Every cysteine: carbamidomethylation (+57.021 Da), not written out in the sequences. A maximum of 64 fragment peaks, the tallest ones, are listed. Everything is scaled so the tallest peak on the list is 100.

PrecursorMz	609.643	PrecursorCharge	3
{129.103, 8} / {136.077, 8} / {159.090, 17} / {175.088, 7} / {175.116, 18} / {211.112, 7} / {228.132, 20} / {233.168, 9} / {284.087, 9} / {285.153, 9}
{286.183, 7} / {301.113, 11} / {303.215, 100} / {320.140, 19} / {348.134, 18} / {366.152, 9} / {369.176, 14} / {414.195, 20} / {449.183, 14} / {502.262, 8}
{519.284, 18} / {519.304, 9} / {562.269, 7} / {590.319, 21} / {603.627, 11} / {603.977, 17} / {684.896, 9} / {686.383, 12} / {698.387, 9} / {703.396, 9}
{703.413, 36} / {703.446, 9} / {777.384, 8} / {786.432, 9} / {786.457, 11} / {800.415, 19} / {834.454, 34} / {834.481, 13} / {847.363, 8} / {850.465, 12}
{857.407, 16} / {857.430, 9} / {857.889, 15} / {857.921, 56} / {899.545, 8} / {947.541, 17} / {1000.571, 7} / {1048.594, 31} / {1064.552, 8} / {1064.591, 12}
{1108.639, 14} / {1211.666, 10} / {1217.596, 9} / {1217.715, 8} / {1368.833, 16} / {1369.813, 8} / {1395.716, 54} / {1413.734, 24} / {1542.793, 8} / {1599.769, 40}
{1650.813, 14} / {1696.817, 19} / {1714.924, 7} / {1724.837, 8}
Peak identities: 136.08 imm. Y | 159.09 imm. W | 175.12 y1 | 228.13 b2 | 285.15 b3 | 286.18 y2-NH3 | 301.11 NGE internal | 303.22 y2 | 414.20 b4 | 502.26 y4-NH3 | 519.28 y4 | 590.32 y5 | 603.63 p-H2O^3 | 686.38 y6-NH3 | 703.41 y6 | 847.36 b7-NH3 | 857.41 y14^2 | 1000.57 y9-CH4SO | 1064.55 y9 | 1395.72 y11-H2O | 1599.77 y13
Candidate sequences:
- INGEWYTIM[+15.9949]LATDKR 0.80
- INGEW[+15.9949]YTIMLATDKR 0.20
Localization is not certain.
Protein's organism: Mus musculus | Observed mass: 1825.907 Da

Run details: The sample under study is from Mus musculus. The study identifies urinary proteins that rise when proximal tubular endocytic uptake via megalin is lost. Urine from conditional megalin knockout mice was compared with control mice, and urine from cilastatin-treated C57BL/6J mice with vehicle-treated mice, with four mice per group and two injections per sample. Protease for the digest: trypsin. Which instrument? TripleTOF 5600.